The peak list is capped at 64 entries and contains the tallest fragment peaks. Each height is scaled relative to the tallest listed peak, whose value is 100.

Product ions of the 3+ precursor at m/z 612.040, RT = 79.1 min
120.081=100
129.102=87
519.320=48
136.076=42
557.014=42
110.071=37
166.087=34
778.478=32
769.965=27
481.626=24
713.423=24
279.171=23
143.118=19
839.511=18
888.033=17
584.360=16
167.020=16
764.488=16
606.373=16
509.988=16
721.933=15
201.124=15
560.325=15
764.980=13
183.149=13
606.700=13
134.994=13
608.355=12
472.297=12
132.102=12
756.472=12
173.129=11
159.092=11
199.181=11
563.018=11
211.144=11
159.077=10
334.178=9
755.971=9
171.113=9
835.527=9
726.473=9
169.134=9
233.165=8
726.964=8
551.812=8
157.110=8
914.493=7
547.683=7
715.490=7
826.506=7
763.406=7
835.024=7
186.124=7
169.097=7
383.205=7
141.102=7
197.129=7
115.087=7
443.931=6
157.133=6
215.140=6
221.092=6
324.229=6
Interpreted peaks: 120.08 F immonium; 166.09 y1; 279.17 y2; 324.23 int LPL; 383.21 b3; 551.81 b9-17^2+; 560.33 b9^2+; 608.36 b10-17^2+; 713.42 b12-17^2+; 721.93 b12^2+; 769.97 b13-17^2+; 778.48 b13^2+; 826.51 b14-17^2+; 835.02 b14^2+; 835.53 b14^2+ isotope; 839.51 y14^2+
Putative peptide: RPEVPLRRDLPLLLF
P(correct): 90%
Close rivals: n/a
Modifications: none; Explained intensity: 32%; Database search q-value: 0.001; Protein: D-3-phosphoglycerate dehydrogenase (PHGDH, O43175); Position in protein: 454-468; Measured neutral mass: 1833.098 Da

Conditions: The study covers Escherichia coli and Homo sapiens. Experimental condition: strain: A549; material: cells. The spectra come from peptides that were not subjected to protease digestion. Fragment spectra were generated by HCD and measured on Orbitrap Exploris 480.